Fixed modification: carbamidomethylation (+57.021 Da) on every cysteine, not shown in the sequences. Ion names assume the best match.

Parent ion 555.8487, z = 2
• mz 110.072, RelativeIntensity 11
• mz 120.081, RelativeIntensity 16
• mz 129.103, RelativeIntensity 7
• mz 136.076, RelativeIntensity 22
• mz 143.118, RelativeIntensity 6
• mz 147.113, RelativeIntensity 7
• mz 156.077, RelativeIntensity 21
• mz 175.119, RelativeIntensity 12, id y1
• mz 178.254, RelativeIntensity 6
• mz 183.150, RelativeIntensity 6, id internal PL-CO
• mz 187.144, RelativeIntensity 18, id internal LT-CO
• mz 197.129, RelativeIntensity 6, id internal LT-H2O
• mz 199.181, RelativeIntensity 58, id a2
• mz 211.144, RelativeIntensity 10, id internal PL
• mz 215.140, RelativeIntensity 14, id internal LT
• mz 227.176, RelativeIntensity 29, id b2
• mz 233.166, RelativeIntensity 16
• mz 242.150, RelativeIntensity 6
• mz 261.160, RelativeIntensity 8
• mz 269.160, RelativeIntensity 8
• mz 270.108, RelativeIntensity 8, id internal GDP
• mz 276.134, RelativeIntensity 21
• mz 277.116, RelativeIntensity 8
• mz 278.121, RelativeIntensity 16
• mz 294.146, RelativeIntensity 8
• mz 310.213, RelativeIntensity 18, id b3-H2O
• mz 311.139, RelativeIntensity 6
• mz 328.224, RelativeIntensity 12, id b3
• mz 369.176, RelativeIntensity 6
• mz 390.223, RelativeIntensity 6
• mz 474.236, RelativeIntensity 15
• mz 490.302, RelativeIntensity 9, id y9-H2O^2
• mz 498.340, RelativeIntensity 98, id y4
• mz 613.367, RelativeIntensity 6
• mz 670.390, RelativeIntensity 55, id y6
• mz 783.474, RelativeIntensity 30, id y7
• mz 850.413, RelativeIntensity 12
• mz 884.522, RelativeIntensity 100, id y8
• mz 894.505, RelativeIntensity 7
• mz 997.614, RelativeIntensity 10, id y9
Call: ILTLGDPLLR
Confidence: 50%
Other possibilities: ILTLGDPILR, probability 50%
Measured neutral mass: 1109.683 Da

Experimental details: The origin of the sample is Moorella thermoacetica ATCC 39073. Enzyme: trypsin. Which instrument and fragmentation? Orbitrap Fusion Lumos and HCD.